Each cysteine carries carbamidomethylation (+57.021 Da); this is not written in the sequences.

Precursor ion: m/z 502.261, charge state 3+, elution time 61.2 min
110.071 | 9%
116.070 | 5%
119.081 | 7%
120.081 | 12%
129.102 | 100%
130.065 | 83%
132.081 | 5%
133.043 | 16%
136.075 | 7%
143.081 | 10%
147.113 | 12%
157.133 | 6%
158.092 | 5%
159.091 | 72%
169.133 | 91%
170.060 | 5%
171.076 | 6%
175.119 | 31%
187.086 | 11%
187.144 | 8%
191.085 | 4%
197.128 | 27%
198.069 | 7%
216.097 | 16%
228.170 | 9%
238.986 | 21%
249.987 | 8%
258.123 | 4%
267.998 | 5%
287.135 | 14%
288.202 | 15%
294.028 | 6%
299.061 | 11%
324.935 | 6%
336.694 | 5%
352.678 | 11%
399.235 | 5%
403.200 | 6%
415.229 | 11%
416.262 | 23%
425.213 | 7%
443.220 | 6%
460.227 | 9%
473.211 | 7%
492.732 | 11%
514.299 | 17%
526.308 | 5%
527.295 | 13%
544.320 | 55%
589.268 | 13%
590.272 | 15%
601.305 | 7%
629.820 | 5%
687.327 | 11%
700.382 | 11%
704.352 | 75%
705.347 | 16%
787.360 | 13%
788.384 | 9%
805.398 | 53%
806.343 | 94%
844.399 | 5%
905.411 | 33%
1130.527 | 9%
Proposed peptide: VKSGAAWTCQQLR [98%]
Mods: only the fixed ones; Chemical formula: C64H105N21O19S; Intensity explained: 39%; Bond coverage: 8 of 12; From protein: Large ribosomal subunit protein uL29m (MRPL47, Q9HD33); Location: 79-91; Taxon: Homo sapiens
Peak annotations: immonium C(cam) at 133.043, y1-NH3 at 158.092, immonium W at 159.091, y1 at 175.119, internal SGA at 216.097, b2 at 228.170, internal SGAA at 287.135, y2 at 288.202, y5²⁺ at 352.678, y3-NH3 at 399.235, y6²⁺ at 403.200, y3 at 416.262, b6 at 514.299, y4-H2O at 526.308, y4-NH3 at 527.295, y4 at 544.320, y5-NH3 at 687.327, b7 at 700.382, y5 at 704.352, y6-NH3 at 788.384, y6 at 805.398

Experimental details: Organisms in this study: Homo sapiens and Mus musculus. Proteolysis: trypsin. The peptides were measured on Q Exactive.